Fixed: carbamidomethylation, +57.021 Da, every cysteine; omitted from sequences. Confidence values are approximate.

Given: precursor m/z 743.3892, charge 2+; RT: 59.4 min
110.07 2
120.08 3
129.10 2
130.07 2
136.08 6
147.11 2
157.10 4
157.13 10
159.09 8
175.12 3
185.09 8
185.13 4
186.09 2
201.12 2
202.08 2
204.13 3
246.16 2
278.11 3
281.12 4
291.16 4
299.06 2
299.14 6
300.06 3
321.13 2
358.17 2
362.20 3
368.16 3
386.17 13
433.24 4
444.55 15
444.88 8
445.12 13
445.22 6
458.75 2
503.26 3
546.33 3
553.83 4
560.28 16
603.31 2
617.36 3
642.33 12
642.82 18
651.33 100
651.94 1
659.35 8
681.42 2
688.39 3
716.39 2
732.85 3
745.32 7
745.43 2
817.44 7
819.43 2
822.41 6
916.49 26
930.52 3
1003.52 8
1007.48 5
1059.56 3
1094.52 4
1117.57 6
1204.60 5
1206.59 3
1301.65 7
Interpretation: ALPSNSPMAALAASGK - 0.99
Elemental formula: C63H108N18O21S
Precursor mass error: -1.3 ppm
Bond coverage: 14 of 15
Protein: Vesicle-associated membrane protein-associated protein B (Vapb, Q9Z269)
Protein positions: 201-216
Measured neutral mass: 1484.764 Da
What each peak is:
ion	m/z
y1-H2O	129.10
y1	147.11
int PS-CO	157.10
a2	157.13
int PS	185.09
b2	185.13
int SN	202.08
y2	204.13
int PSN-H2O	281.12
y3	291.16
int PSN	299.14
y4	362.20
int PSNS	386.17
y5	433.24
y10²⁺	458.75
y6	546.33
y7	617.36
y14-H2O²⁺	642.33
y14-NH3²⁺	642.82
y14²⁺	651.33
y8	688.39
y9	819.43
y10	916.49
y11	1003.52
y12	1117.57
y13	1204.60
y14	1301.65

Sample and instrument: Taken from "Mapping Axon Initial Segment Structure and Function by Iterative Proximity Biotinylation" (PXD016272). The sample was prepared from Rattus norvegicus. Sample conditions: strain: Sprague-Dawley; material: primary hippocampal neurons; extract: streptavidin pull-down of biotinylated proteins. Proteins were proteolysed with trypsin. Fragmentation by HCD.